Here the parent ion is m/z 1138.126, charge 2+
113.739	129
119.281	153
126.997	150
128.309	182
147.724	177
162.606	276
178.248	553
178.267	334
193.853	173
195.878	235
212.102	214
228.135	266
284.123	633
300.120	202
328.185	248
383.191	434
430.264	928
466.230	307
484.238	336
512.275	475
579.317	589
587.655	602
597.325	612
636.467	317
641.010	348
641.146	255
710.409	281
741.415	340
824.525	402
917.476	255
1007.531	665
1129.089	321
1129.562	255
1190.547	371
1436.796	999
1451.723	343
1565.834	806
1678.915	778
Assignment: PDAVTIIEPKEEEPILAPSVK (fairly high)
Order not fixed by the main ion series: P1-A3, P9-E13, P14-A17, P18-K21
Ion assignments: 430.264 is y4, 824.525 is y8, 1436.796 is y13, 1565.834 is y14, 1678.915 is y15, 284.123 is b3, 383.191 is b4, 484.238 is b5, 597.325 is b6, 710.409 is b7, 1451.723 is b13, 466.230 is b5-H2O, 579.317 is b6-H2O

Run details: Conditions of this sample: organism: Saccharomyces cerevisiae. The digesting enzyme was trypsin. Fragmentation was done with HCD.